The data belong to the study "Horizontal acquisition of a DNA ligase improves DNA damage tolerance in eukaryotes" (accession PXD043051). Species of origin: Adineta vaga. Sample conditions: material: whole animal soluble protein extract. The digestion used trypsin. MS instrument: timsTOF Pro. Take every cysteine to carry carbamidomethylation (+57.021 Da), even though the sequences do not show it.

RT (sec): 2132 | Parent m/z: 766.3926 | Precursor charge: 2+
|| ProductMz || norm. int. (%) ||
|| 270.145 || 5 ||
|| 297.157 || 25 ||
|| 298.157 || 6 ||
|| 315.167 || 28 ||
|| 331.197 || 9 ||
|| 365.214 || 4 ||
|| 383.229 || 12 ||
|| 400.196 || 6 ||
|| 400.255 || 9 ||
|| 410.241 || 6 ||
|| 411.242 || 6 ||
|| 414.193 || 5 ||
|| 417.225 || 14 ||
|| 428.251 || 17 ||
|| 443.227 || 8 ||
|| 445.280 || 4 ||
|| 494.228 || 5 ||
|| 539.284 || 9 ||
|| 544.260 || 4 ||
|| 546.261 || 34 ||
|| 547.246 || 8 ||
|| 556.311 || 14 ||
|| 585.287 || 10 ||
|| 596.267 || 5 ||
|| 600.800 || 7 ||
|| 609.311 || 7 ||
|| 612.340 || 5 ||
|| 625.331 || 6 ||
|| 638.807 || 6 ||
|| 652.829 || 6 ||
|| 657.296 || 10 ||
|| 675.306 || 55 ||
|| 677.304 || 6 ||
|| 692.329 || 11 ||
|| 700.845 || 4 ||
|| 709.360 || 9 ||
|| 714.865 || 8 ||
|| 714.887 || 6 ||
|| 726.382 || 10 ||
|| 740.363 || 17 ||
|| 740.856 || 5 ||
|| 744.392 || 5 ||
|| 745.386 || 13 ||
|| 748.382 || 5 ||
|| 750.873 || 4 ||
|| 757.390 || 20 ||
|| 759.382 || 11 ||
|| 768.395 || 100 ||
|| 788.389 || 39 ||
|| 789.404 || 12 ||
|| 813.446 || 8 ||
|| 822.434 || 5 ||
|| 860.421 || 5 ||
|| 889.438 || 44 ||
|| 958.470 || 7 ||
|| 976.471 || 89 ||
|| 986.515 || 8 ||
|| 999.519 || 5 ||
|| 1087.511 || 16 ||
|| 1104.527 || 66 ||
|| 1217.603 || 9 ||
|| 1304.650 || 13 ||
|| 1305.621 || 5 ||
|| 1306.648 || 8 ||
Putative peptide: INSLQSTLEENQR
Confidence: 0.99
PTMs: none
Elemental formula: C62H106N20O25
Calculated monoisotopic mass: 1530.7638 Da
Explained intensity: 64%
Backbone bonds with an ion: 9 of 12
Residues the ladder does not order: I1-N2, N11-R13
Ion assignments: 417.225: y3, 546.261: y4, 675.306: y5, 788.389: y6, 889.438: y7, 976.471: y8, 1104.527: y9, 1217.603: y10, 609.311: y10^2+, 1304.650: y11, 652.829: y11^2+, 315.167: b3, 428.251: b4, 556.311: b5, 744.392: b7, 986.515: b9, 400.196: y3-NH3, 657.296: y5-H2O, 958.470: y8-H2O, 1087.511: y9-NH3, 544.260: y9-NH3^2+, 600.800: y10-NH3^2+, 700.845: y12-H2O^2+, 297.157: b3-H2O, 410.241: b4-H2O, 539.284: b5-NH3, 625.331: b6-H2O, 726.382: b7-H2O, 400.255: a4, 757.390: prec-H2O^2+, 443.227: internal NSLQ